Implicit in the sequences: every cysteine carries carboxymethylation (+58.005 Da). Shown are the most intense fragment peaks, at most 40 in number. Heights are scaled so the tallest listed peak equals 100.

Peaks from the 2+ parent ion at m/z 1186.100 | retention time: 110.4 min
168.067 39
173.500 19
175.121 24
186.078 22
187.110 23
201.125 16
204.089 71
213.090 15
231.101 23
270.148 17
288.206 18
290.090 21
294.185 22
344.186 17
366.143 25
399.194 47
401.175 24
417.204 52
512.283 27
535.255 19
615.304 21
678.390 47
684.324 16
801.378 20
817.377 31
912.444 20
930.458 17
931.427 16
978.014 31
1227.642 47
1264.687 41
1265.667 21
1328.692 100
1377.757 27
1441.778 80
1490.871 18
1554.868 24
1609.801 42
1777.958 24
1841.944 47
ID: SVTELN[Deamidated]GDIITSTM[Oxidation]TLGDIVFK
Conf.: very likely, 85%
Competing matches: nothing close
PTMs: deamidation on N6 and oxidation on M14 | Elemental formula: C103H171N23O38S | Theoretical neutral mass: 2370.1876 Da | Matched intensity: 61% | Backbone bonds with an ion: 9 of 21 | Observed mass: 2370.185 Da
Assigned peaks: 294.19 (y2+) | 678.39 (y6+) | 1227.64 (y11+) | 1328.69 (y12+) | 1441.78 (y13+) | 1554.87 (y14+) | 1841.94 (y17+) | 978.01 (y18++) | 187.11 (b2+) | 417.20 (b4+) | 930.46 (b9+) | 1264.69 (y12-CH4SO+) | 1490.87 (y14-CH4SO+) | 270.15 (b3-H2O+) | 399.19 (b4-H2O+) | 512.28 (b5-H2O+) | 684.32 (b7-H2O+) | 912.44 (b9-H2O+) | 201.13 (internal VT) | 213.09 (internal TE-H2O) | 231.10 (internal TE) | 344.19 (internal TEL)

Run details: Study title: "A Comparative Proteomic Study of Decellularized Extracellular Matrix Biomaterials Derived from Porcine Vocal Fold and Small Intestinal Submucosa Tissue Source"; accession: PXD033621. Derived from Sus scrofa. Protease for the digest: trypsin. Note that the instrument was Orbitrap Fusion.